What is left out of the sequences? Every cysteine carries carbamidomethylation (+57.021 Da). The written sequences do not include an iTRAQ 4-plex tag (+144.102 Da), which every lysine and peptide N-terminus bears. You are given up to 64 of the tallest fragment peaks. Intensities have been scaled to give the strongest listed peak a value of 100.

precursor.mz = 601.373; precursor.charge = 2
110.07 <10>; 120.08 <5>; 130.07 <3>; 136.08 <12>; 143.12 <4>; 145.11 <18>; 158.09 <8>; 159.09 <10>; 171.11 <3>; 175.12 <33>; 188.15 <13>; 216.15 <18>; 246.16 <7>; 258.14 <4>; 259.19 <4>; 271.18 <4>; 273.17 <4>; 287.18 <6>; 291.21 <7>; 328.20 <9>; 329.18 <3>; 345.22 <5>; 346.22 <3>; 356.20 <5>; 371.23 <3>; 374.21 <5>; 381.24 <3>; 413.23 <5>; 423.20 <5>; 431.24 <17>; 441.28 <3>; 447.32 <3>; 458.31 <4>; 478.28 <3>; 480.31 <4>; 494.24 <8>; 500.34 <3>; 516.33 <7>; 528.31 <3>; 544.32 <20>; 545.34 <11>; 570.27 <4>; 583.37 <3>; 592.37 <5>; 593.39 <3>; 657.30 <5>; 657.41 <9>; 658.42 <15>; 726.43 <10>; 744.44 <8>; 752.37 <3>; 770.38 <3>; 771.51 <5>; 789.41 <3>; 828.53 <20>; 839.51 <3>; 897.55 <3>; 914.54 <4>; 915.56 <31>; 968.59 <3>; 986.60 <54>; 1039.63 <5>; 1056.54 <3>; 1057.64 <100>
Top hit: AASGLLSIGLR
Posterior probability: 0.99
Calculated monoisotopic mass: 1200.7312 Da | Explained intensity: 64% | From protein: Medium-chain acyl-CoA ligase ACSF2, mitochondrial (Acsf2, Q8VCW8) | Protein positions: 112-122 | Measured neutral mass: 1200.731 Da | Residues the ladder does not order: none
Explained peaks: 175.12 y1 +R; 345.22 y3 +GL; 458.31 y4 +I; 545.34 y5 +S; 658.42 y6 +L; 771.51 y7 +L; 828.53 y8 +G; 915.56 y9 +S; 986.60 y10 +A; 216.15 b1 +A; 287.18 b2 +A; 374.21 b3 +S; 431.24 b4 +G; 544.32 b5 +L; 657.41 b6 +L; 744.44 b7 +S; 914.54 b9 +IG; 158.09 y1-NH3; 271.18 y2-NH3; 328.20 y3-NH3; 441.28 y4-NH3; 528.31 y5-NH3; 897.55 y9-H2O; 968.59 y10-H2O; 356.20 b3-H2O; 413.23 b4-H2O; 726.43 b7-H2O; 839.51 b8-H2O; 188.15 a1; 259.19 a2; 346.22 a3; 516.33 a5; 592.37 parent-H2O²⁺; 143.12 internal GL-CO; 171.11 internal GL; 258.14 internal SGL; 329.18 internal ASGL; 371.23 internal SGLL; 145.11 cleaved tag

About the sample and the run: The sample material stems from Mus musculus. Sample details: material: sperm; itraq mix: Cmtm4 knockout and wild type. Protease used: trypsin. Which instrument? Q Exactive.